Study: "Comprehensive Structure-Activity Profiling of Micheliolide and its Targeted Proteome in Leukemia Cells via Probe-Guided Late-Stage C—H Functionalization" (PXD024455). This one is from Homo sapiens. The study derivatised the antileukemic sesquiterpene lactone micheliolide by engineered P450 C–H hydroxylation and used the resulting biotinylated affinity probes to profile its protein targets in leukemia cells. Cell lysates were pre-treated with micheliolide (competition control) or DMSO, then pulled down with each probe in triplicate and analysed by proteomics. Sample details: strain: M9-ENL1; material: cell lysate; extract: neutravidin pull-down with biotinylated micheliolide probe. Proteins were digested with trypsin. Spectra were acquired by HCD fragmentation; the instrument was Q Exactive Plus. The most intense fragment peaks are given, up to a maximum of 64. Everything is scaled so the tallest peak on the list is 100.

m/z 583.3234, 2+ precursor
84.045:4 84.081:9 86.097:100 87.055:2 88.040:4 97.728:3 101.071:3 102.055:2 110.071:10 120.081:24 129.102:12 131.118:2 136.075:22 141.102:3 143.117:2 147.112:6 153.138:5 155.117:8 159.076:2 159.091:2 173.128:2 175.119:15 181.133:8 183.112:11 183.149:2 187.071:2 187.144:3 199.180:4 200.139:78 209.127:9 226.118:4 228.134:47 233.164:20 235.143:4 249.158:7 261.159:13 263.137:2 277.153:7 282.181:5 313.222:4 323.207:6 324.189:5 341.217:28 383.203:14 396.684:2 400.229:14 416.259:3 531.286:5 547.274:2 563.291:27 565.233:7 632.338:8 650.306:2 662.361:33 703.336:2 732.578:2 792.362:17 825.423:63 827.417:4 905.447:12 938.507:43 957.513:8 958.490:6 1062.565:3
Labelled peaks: 175.119 (y1), 400.229 (y3), 563.291 (y4), 662.361 (y5), 825.423 (y6), 938.507 (y7), 228.134 (b2), 341.217 (b3), 383.203 (y3-NH3), 323.207 (b3-H2O), 324.189 (b3-NH3), 87.055 (a1), 200.139 (a2), 313.222 (a3), 226.118 (internal-PQ), 235.143 (internal-YV-CO), 249.158 (internal-LY-CO), 263.137 (internal-YV), 277.153 (internal-LY), 84.045 (imm. Q-NH3), 86.097 (imm. L/I), 101.071 (imm. Q), 136.075 (imm. Y)
Ranked matches:
  NLLYVYPQR, probability 99%
Chemical formula: C55H84N14O14
Calculated mass: 1164.6291 Da
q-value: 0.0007
Stretches of unproven order: N1-L2, P7-Q8